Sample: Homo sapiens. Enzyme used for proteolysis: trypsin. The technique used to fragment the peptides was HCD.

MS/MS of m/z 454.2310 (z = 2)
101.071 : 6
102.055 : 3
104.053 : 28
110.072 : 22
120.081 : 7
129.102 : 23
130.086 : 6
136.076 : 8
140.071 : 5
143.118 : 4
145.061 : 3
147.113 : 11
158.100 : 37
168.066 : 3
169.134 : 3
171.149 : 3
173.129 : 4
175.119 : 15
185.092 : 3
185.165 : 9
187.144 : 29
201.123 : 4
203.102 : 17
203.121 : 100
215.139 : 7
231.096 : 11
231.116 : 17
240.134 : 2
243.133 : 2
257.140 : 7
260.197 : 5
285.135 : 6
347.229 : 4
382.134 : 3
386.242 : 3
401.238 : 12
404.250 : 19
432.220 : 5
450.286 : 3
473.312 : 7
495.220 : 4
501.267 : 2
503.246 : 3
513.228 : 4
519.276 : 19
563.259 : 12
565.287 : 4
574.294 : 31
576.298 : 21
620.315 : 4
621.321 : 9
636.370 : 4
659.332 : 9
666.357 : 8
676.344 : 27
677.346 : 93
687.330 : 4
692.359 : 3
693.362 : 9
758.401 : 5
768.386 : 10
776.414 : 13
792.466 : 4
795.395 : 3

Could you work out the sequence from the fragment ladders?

The precursor ion (m/z 454.2310, charge 2+) has a neutral mass of 906.447 Da.

y ladder, starting at 19.018 for water plus a proton, read from the C-terminus:
y1 147.113: +128.095 = K
y2 260.197: +113.084 = L/I
y3 347.229: +87.032 = S
y4 404.250: +57.021 = G
y5 519.276: +115.026 = perhaps D
y6 576.298: +57.022 = G
y7 677.346: +101.048 = T
y8 776.414: +99.068 = V
Going from the last y ion to the whole peptide (MH+): 131.04 = M

Sequence with mass gaps: MVTG<gap 115.026>GSLK. L is written for L/I.

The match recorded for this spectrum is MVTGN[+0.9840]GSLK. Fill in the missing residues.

115.026 = N[+0.9840] (calculated 115.027)
Whole peptide: calculated 906.448 Da, measured 906.447.

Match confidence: confident
Peak assignments: [(104.053, "imm(M)"), (129.102, "y1-H2O"), (130.086, "y1-NH3"), (145.061, "internal-GS"), (147.113, "y1"), (173.129, "internal-VT-CO"), (201.123, "internal-VT"), (203.121, "a2"), (231.116, "b2"), (260.197, "y2"), (347.229, "y3"), (386.242, "y4-H2O"), (404.250, "y4"), (501.267, "y5-H2O"), (519.276, "y5"), (576.298, "y6"), (659.332, "y7-H2O"), (677.346, "y7"), (758.401, "y8-H2O"), (776.414, "y8")]